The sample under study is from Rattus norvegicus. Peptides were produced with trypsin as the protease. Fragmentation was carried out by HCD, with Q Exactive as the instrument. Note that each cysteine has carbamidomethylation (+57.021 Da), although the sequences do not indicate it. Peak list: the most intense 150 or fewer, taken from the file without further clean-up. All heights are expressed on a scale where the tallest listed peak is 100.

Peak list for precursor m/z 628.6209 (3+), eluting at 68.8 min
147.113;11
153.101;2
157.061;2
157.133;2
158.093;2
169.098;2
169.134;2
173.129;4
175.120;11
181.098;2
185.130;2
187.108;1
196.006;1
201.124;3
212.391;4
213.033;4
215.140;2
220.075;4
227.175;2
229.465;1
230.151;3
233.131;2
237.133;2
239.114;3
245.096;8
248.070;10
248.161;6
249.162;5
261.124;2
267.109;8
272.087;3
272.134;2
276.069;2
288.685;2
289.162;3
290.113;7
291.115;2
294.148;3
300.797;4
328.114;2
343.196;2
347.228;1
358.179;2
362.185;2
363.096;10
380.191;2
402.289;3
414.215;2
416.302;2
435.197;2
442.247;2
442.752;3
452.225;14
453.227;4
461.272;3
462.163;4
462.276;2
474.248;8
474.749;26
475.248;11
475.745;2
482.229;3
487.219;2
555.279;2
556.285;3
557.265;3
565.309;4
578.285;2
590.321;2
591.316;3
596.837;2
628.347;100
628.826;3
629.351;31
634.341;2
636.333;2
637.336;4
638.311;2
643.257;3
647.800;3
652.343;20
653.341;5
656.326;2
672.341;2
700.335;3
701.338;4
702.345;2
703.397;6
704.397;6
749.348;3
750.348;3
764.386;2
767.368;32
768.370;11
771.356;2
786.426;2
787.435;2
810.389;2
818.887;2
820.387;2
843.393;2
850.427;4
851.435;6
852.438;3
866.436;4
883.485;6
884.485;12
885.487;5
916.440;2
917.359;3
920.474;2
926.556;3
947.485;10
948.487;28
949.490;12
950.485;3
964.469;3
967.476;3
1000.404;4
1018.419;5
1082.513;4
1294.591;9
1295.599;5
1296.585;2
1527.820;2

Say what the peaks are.
175.120 [y1 +R], 289.162 [y2 +N], 452.225 [y3 +Y], 565.309 [y4 +L], 652.343 [y5 +S], 767.368 [y6 +D], 866.436 [y7 +V], 967.476 [y8 +T], 1082.513 [y9 +D], 1294.591 [y11 +PN[+0.9840]], 647.800 [y11²⁺], 818.887 [y14²⁺ +DVK], 248.070 [b2 +SC], 363.096 [b3 +D], 462.163 [b4 +V], 917.359 [b8], 1018.419 [b9 +T], 158.093 [y1-NH3], 272.134 [y2-NH3], 435.197 [y3-NH3], 810.389 [y14-NH3²⁺], 1000.404 [b9-H2O], 220.075 [a2], 328.114 [int(PN[+0.9840]D)], 343.196 [int(DVK)], 643.257 [int(PN[+0.9840]DTVD)], 453.227 [y3 isotope], 653.341 [y5 isotope], 768.370 [y6 isotope], 1295.599 [y11 isotope]

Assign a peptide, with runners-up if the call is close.
SCDVKPN[+0.9840]DTVDSLYNR - fairly confident, 95%

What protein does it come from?
10-formyltetrahydrofolate dehydrogenase (Aldh1l2, A0A8I5ZRH3), residues 173 to 188; number of other genes with the same peptide: 1.

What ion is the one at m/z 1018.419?
At m/z 1018.419: b9, corresponding to the first 9 residues (SCDVKPNDT), charge 1+.

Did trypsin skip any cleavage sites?
None.

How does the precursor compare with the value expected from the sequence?
The calculated m/z equals 628.6195; accordingly, the error equals +2.2 ppm.